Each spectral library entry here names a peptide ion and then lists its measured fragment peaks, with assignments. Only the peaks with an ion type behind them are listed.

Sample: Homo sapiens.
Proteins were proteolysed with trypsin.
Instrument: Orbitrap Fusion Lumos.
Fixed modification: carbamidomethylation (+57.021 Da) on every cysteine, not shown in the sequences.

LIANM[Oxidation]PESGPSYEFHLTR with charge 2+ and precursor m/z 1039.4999
m_z=175.118 | h=70 | ion=y(1);
m_z=186.087 | h=43 | ion=internal AN;
m_z=199.179 | h=109 | ion=a(2);
m_z=227.174 | h=87 | ion=b(2);
m_z=262.084 | h=65 | ion=internal NM[Oxidation];
m_z=276.165 | h=55 | ion=y(2);
m_z=333.120 | h=86 | ion=internal ANM[Oxidation];
m_z=389.250 | h=85 | ion=y(3);
m_z=412.250 | h=56 | ion=b(4);
m_z=526.311 | h=81 | ion=y(4);
m_z=673.376 | h=115 | ion=y(5);
m_z=760.362 | h=145 | ion=y(13)(2+);
m_z=802.409 | h=61 | ion=y(6);
m_z=965.475 | h=71 | ion=y(7);
m_z=1007.496 | h=82 | ion=p-CH4SO(2+);
m_z=1008.005 | h=161 | ion=p-CH4SO(2+) isotope;
m_z=1149.565 | h=195 | ion=y(9);
m_z=1206.588 | h=298 | ion=y(10);
m_z=1293.620 | h=271 | ion=y(11);
m_z=1501.695 | h=56 | ion=y(13)-H2O;
m_z=1519.711 | h=1000 | ion=y(13)
ID confidence: very high, 99%

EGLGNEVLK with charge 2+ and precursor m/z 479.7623
m_z=102.054 | h=125 | ion=a(1);
m_z=129.102 | h=505 | ion=y(1)-H2O;
m_z=130.086 | h=268 | ion=y(1)-NH3;
m_z=147.112 | h=529 | ion=y(1);
m_z=169.060 | h=129 | ion=b(2)-H2O;
m_z=187.071 | h=146 | ion=b(2);
m_z=242.186 | h=159 | ion=y(2)-H2O;
m_z=260.197 | h=230 | ion=y(2);
m_z=282.145 | h=115 | ion=b(3)-H2O;
m_z=359.264 | h=109 | ion=y(3);
m_z=488.309 | h=137 | ion=y(4);
m_z=582.252 | h=203 | ion=b(6)-H2O;
m_z=602.350 | h=176 | ion=y(5);
m_z=659.372 | h=1000 | ion=y(6);
m_z=772.452 | h=112 | ion=y(7)
ID confidence: very high, 99%

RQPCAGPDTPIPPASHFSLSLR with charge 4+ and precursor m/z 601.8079
m_z=175.117 | h=43 | ion=y(1);
m_z=183.148 | h=117 | ion=internal PI-CO;
m_z=211.142 | h=39 | ion=internal PI;
m_z=213.085 | h=61 | ion=internal PD;
m_z=270.107 | h=48 | ion=internal GPD;
m_z=285.165 | h=79 | ion=b(2);
m_z=314.133 | h=43 | ion=internal PDT;
m_z=404.554 | h=70 | ion=y(11)(3+);
m_z=492.220 | h=75 | ion=b(9)(2+);
m_z=531.741 | h=31 | ion=b(10)-H2O(2+);
m_z=542.250 | h=60 | ion=b(4);
m_z=557.802 | h=175 | ion=y(10)(2+);
m_z=575.351 | h=53 | ion=y(5);
m_z=585.294 | h=82 | ion=a(5);
m_z=597.321 | h=37 | ion=y(11)-H2O(2+);
m_z=606.328 | h=1000 | ion=y(11)(2+);
m_z=613.287 | h=92 | ion=b(5);
m_z=670.308 | h=250 | ion=b(6);
m_z=722.418 | h=83 | ion=y(6);
m_z=859.478 | h=35 | ion=y(7);
m_z=882.388 | h=146 | ion=b(8);
m_z=946.506 | h=28 | ion=y(8);
m_z=965.427 | h=35 | ion=b(9)-H2O;
m_z=983.435 | h=123 | ion=b(9);
m_z=1017.545 | h=29 | ion=y(9);
m_z=1114.599 | h=88 | ion=y(10);
m_z=1211.651 | h=144 | ion=y(11)
ID confidence: very high, 99%